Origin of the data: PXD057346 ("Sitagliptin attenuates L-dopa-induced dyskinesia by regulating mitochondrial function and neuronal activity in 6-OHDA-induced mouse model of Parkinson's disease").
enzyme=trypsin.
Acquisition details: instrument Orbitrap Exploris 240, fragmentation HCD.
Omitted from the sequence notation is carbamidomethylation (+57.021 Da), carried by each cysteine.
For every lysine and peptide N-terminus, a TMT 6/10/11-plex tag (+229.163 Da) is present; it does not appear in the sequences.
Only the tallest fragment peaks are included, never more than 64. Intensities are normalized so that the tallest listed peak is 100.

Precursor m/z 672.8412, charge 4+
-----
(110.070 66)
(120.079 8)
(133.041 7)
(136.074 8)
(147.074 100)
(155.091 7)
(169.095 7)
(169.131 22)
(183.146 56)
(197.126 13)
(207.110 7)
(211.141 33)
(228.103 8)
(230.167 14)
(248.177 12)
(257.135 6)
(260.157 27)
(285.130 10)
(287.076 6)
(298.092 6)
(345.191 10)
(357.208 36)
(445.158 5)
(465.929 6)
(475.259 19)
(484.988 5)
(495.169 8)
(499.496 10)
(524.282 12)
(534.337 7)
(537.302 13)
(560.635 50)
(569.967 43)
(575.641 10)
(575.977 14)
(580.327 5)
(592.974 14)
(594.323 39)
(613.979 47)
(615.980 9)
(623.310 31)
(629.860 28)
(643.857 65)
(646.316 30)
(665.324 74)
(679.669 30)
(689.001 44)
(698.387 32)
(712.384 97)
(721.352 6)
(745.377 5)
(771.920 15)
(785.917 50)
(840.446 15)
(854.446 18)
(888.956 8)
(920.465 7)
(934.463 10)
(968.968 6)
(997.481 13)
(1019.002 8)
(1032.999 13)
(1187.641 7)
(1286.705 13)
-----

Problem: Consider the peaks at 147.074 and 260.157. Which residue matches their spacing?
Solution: The interval measures 113.083 and matches leucine or isoleucine (L/I), residue mass 113.084.

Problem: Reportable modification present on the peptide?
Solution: Yes. On the peptide: dehydration on S12.

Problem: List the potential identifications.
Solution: DGKWQNVHFHCS(-18.01)GAPVAPLQ (prob. 0.90)

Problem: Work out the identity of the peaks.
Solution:
- 147.074: y1
- 260.157: y2
- 357.208: y3
- 345.191: b1
- 537.302: b5^2
- 1187.641: b6
- 594.323: b6^2
- 1286.705: b7
- 643.857: b7^2
- 712.384: b8^2
- 475.259: b8^3
- 785.917: b9^2
- 524.282: b9^3
- 854.446: b10^2
- 569.967: b10^3
- 934.463: b11^2
- 623.310: b11^3
- 968.968: b12^2
- 646.316: b12^3
- 997.481: b13^2
- 665.324: b13^3
- 1032.999: b14^2
- 689.001: b14^3
- 721.352: b15^3
- 169.095: internal-AP
- 169.131: internal-PV-CO
- 183.146: internal-PL-CO
- 197.126: internal-PV
- 211.141: internal-PL
- 257.135: internal-HF-CO
- 285.130: internal-HF
- 287.076: internal-CS(-18.01)G
- 298.092: internal-HC
- 445.158: internal-FHC
- 110.070: Imm-H
- 120.079: Imm-F
- 133.041: Imm-C(cam)
- 230.167: whole tag

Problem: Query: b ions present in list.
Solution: b1, b5, b6, b7, b8, b9, b10, b11, b12, b13, b14 and b15.

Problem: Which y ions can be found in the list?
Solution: y1, y2 and y3.

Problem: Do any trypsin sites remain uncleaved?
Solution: 1, C-terminal to K3.